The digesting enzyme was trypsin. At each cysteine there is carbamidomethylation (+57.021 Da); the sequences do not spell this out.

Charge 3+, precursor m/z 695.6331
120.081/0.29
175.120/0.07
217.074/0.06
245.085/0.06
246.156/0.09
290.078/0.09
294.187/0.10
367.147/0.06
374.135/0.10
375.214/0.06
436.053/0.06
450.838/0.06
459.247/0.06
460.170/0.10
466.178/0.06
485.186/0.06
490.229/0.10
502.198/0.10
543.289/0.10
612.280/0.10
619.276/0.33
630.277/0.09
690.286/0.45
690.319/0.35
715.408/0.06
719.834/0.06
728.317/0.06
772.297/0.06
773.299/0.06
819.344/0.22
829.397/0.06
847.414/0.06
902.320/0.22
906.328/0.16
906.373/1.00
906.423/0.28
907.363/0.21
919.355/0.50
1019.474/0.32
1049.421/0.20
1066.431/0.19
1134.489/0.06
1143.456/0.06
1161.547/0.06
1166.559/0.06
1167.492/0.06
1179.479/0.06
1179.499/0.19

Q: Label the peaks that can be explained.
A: 175.120 [y1], 246.156 [y2], 490.229 [y4], 619.276 [y5], 690.319 [y6], 819.344 [y7], 906.373 [y8], 1019.474 [y9], 728.317 [y12^2], 460.170 [b5], 630.277 [b7], 919.355 [b9], 1066.431 [b10], 1179.499 [b11], 612.280 [b7-H2O], 772.297 [b8-H2O], 773.299 [b8-NH3], 902.320 [b9-NH3], 120.081 [imm. F]

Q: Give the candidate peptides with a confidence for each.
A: {"NSGNSGICEFISEAEDEAR": "99%"}